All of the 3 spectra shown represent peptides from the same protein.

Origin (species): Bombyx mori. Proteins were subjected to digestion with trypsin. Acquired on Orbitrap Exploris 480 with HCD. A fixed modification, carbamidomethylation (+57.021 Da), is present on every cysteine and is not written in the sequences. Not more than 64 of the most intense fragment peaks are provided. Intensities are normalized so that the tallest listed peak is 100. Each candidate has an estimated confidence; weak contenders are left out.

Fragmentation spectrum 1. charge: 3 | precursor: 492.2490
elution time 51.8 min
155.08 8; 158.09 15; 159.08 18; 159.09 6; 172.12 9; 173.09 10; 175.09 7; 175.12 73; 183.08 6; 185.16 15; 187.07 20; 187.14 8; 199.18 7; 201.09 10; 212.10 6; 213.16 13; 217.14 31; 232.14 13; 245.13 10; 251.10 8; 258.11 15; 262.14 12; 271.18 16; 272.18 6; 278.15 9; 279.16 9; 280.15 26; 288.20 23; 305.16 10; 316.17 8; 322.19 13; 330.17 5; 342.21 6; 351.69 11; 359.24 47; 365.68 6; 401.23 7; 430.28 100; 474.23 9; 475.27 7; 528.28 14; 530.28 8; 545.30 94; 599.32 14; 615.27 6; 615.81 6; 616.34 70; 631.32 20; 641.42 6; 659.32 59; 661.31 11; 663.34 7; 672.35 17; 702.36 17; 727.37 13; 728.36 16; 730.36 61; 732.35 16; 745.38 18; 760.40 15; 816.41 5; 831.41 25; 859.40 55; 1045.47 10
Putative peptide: MLREEAEADAALR
Chance of being right: 99%
Runners-up: n/a
Peaks accounted for:
y1-17: 158.09
AD-28 internal: 159.08
EA-28 internal: 173.09
y1: 175.12
EA-18 internal: 183.08
AD internal: 187.07
EA internal: 201.09
a2: 217.14
b2: 245.13
ADA internal: 258.11
y2-17: 271.18
y2: 288.20
b5^2: 330.17
y3-17: 342.21
y3: 359.24
b6^2: 365.68
b3: 401.23
y4: 430.28
y5-17: 528.28
b4: 530.28
y5: 545.30
y6-17: 599.32
y11^2: 615.81
y6: 616.34
a5: 631.32
b5: 659.32
y12-18^2: 663.34
y12^2: 672.35
a6: 702.36
y7-18: 727.37
y7-17: 728.36
b6: 730.36
y7: 745.38
a7: 831.41
b7: 859.40
b9: 1045.47

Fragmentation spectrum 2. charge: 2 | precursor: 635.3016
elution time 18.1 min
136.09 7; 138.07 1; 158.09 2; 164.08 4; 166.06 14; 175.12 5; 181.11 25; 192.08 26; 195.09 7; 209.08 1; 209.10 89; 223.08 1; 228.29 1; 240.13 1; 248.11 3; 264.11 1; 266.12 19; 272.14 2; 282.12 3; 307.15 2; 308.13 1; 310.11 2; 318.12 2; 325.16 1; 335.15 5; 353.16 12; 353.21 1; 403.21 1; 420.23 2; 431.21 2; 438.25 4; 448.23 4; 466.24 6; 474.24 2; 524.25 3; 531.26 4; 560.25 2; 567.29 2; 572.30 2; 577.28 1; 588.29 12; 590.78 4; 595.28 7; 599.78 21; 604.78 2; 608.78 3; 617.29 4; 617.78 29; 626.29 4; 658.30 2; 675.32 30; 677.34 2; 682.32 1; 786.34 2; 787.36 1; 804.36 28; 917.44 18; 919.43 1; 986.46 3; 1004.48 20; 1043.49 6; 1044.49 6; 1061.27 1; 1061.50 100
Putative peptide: AHGSLESGGGGAGGR
Chance of being right: 99%
Runners-up: n/a
Peaks accounted for:
y1-17: 158.09
y1: 175.12
a2: 181.11
HG internal: 195.09
b2: 209.10
b3-18: 248.11
HGS-18 internal: 264.11
b3: 266.12
y3-17: 272.14
HGS internal: 282.12
a4: 325.16
b4-18: 335.15
b4: 353.16
a5: 438.25
b5-18: 448.23
b5: 466.24
y6: 474.24
y7: 531.26
a6: 567.29
b6-18: 577.28
y8: 588.29
y14-18^2: 590.78
b6: 595.28
y14^2: 599.78
precursor-18^2: 626.29
y9: 675.32
b7: 682.32
y10-18: 786.34
y10: 804.36
y11: 917.44
y12-18: 986.46
y12: 1004.48
y13-18: 1043.49
y13-18 M+1: 1044.49
y13: 1061.50

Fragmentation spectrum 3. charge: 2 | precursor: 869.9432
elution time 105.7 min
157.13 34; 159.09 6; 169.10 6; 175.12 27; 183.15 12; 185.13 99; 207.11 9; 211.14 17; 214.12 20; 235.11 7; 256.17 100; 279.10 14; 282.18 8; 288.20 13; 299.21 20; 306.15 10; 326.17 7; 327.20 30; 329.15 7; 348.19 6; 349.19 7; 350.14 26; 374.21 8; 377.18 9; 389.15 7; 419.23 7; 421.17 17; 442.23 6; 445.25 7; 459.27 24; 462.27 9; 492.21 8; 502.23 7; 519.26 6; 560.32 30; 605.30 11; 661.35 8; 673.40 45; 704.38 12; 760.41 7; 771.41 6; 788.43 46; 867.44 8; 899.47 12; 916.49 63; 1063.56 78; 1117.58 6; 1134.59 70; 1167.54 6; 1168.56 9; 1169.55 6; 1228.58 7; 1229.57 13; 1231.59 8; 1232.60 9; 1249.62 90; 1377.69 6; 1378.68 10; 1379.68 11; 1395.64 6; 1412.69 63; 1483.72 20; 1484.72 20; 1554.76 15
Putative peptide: LAAAYDAFQDLTGNLR
Chance of being right: 99%
Runners-up: n/a
Peaks accounted for:
a2: 157.13
y1: 175.12
b2: 185.13
AY-28 internal: 207.11
AAA internal: 214.12
AY internal: 235.11
b3: 256.17
YD internal: 279.10
y2: 288.20
a4: 299.21
AAY internal: 306.15
b4: 327.20
AYD internal: 350.14
AAAY internal: 377.18
AAYD internal: 421.17
y4: 459.27
y5: 560.32
b6: 605.30
y6: 673.40
y7: 788.43
y8-17: 899.47
y8: 916.49
y9: 1063.56
y10-17: 1117.58
y10: 1134.59
y11-17: 1232.60
y11: 1249.62
y12: 1412.69
y13: 1483.72
y13 M+1: 1484.72
y14: 1554.76
Likely co-fragmented peptide: RGYEVVYMTEPIDEYVVQQMR [z=3] - y5 661.35, y6 760.41, b7 867.44, b10 1228.58, y11 1377.69

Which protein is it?
BRO1 domain-containing protein (A0A8R1WH06).

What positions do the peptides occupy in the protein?
MLREEAEADAALR (455-467), AHGSLESGGGGAGGR (629-643), LAAAYDAFQDLTGNLR (650-665).

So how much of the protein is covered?
44 of 825 amino acid residues (5%).